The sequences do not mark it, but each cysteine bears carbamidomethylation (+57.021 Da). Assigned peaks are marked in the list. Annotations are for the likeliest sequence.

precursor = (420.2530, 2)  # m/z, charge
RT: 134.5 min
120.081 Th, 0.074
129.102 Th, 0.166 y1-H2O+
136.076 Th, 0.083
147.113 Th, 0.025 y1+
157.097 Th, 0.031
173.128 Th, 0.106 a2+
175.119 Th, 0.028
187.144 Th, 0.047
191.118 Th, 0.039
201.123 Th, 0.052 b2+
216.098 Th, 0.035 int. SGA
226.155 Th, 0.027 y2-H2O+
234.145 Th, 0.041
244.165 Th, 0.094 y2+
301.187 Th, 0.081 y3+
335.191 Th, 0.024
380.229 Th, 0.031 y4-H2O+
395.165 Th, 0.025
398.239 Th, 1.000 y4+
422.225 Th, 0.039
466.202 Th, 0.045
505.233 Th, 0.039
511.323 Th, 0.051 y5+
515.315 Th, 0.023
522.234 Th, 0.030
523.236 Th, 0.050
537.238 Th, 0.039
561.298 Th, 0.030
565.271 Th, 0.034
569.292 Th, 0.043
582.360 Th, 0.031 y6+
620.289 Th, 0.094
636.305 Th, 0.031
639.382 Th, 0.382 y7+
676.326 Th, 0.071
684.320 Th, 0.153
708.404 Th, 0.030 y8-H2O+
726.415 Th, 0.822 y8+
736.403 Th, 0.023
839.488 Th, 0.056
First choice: ISGAIPGPK (very strong)
Bonds covered: 8 of 8
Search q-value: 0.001
Source protein: Large ribosomal subunit protein uL3 (rplC, A0A6N2SBZ8)
Organism: Schaalia odontolytica
Precursor neutral mass: 838.491 Da
Specificity: one end was not made by the enzyme
Order not fixed by the main ion series: none

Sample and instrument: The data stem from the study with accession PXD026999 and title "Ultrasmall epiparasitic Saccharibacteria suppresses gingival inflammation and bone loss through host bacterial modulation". The sample under study is from Schaalia odontolytica. Conditions of this sample: material: cell wall; medium: brain heart infusion (BHI) broth; time: 24 h growth; extract: mutanolysin-released cell wall proteins. Proteins were subjected to digestion with trypsin. The instrument used was Orbitrap Fusion.